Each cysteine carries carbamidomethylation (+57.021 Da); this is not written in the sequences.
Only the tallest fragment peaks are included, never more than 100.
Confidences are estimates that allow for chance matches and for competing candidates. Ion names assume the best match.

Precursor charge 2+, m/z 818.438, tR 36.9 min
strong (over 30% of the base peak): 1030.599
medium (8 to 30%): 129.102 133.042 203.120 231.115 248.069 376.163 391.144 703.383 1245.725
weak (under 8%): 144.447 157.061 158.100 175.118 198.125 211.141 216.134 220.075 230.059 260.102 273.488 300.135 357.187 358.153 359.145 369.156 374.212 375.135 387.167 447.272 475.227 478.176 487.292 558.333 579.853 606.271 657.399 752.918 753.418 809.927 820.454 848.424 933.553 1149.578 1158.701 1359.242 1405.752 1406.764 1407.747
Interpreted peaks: {"175.12": "y1", "374.21": "y3", "487.29": "y4", "558.33": "y5", "657.40": "y6", "820.45": "y7", "933.55": "y8", "1030.60": "y9", "1158.70": "y10", "579.85": "y10++", "1245.73": "y11", "1405.75": "y12", "703.38": "y12++", "752.92": "y13++", "231.12": "b2", "391.14": "b3", "478.18": "b4", "606.27": "b5", "1149.58": "b10", "357.19": "y3-NH3", "203.12": "a2", "809.93": "precursor-NH3++", "211.14": "int. PL", "216.13": "int. SK", "220.08": "int. CS-CO", "230.06": "int. CS-H2O", "248.07": "int. CS", "358.15": "int. CSK-H2O", "376.16": "int. CSK", "475.23": "int. VCSK", "133.04": "immonium C(cam)", "753.42": "y13++ isotope", "1406.76": "y12 isotope"}
ID: MVCSKPLYVAIAQR
Chance of being right: 0.99
Other possibilities: none found
Modifications: only the fixed ones | Matched intensity: 85% | Bonds covered: 12 of 13 | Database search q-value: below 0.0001 | Source protein: Polyadenylate-binding protein (pab-1, Q9U302) | Position in protein: 381-394 | Organism: Caenorhabditis elegans

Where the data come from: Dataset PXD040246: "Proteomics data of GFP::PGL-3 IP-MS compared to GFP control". This sample is of Caenorhabditis elegans origin. Sample details: material: embryos; treatment: heat stress (26 °C); extract: GFP-Trap immunoprecipitation. Proteins were proteolysed with trypsin. Instrument used: Orbitrap Exploris 480. Fragmentation used: HCD.